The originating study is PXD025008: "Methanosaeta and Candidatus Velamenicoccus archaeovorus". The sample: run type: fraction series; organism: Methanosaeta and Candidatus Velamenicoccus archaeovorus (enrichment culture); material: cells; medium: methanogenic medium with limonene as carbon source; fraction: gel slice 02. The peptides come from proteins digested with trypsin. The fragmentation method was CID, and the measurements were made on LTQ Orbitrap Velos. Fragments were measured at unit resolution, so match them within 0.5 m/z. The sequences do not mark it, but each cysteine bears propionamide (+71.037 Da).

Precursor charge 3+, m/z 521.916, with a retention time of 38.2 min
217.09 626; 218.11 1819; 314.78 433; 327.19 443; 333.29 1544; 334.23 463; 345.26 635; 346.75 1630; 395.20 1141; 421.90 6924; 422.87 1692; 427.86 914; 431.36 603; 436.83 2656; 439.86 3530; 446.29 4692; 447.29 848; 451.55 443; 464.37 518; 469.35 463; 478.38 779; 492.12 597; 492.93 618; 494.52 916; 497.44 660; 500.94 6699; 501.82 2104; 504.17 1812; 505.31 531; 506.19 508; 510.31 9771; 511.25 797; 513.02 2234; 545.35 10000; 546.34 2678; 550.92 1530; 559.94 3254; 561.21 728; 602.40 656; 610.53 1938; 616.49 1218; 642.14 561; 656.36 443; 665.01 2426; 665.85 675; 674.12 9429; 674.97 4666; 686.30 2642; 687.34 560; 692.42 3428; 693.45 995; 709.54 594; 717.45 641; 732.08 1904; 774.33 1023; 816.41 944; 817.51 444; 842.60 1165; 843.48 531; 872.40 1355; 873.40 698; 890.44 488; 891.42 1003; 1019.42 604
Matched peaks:
m/z 218.11: y2 +AK
m/z 333.29: y3 +D
m/z 446.29: y4 +I
m/z 545.35: y5 +V
m/z 692.42: y6 +M[Oxidation]
m/z 346.75: y6++
m/z 439.86: y7++ +W
m/z 497.44: y8++ +D
m/z 610.53: y10++ +PE
m/z 732.08: y12++ +DK
m/z 217.09: b2 +TD
m/z 345.26: b3 +K
m/z 686.30: b6 +PED
m/z 872.40: b7 +W
m/z 436.83: b7++
m/z 1019.42: b8 +M[Oxidation]
m/z 510.31: b8++
m/z 559.94: b9++ +V
m/z 616.49: b10++ +I
m/z 709.54: b12++ +DA
m/z 327.19: b3-H2O
m/z 427.86: b7-H2O++
m/z 550.92: b9-H2O++
m/z 665.01: b11-H2O++
m/z 674.12: b11++ or y11++
m/z 447.29: y4 isotope
m/z 546.34: y5 isotope
m/z 687.34: b6 isotope
m/z 693.45: y6 isotope
m/z 873.40: b7 isotope
Shortlist:
1. TDKPEDWM[Oxidation]VIDAK (confidence 99%)
Modifications: oxidation on M8 | Chemical formula: C68H106N16O24S | Theoretical neutral mass: 1562.7287 Da | Bonds covered: 11 of 12 | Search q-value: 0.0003 | Measured neutral mass: 1562.726 Da